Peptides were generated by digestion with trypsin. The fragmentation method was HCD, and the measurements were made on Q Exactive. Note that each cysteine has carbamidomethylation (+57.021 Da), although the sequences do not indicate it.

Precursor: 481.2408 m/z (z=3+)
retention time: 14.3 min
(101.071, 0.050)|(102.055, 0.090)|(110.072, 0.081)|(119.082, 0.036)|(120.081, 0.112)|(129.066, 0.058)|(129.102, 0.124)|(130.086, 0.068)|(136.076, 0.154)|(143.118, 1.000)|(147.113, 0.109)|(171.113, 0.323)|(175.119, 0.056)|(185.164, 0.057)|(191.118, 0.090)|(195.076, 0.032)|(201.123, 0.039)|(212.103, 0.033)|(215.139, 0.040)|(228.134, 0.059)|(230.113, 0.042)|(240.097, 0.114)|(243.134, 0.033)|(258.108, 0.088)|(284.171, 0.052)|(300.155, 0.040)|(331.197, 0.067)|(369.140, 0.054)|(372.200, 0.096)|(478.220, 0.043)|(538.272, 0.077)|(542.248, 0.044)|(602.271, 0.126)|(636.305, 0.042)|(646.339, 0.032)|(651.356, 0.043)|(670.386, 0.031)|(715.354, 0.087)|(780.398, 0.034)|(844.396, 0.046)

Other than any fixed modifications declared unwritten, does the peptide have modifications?
Yes, it has oxidation on M11.

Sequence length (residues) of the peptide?
13 residues in total.

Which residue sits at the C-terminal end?
That is lysine (K).

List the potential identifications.
- AVGLEQELGNM(ox)HK - 99%

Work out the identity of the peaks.
imm Q	101.071
imm E	102.055
imm H	110.072
y1-H2O	129.102
y1-NH3	130.086
a2	143.118
y1	147.113
b2	171.113
internal-LE-CO	215.139
b3	228.134
internal-EQ-CO	230.113
internal-EQ-H2O	240.097
internal-LE	243.134
internal-EQ	258.108
y2	284.171
internal-GLE	300.155
y8-NH3++	478.220
y5-CH4SO	538.272
y9-H2O++	542.248
y5	602.271
y11++	636.305
y6-CH4SO	651.356
y6	715.354
y7-CH4SO	780.398
y7	844.396

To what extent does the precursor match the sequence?
With a calculated m/z of 481.2416, the error comes to -1.8 ppm.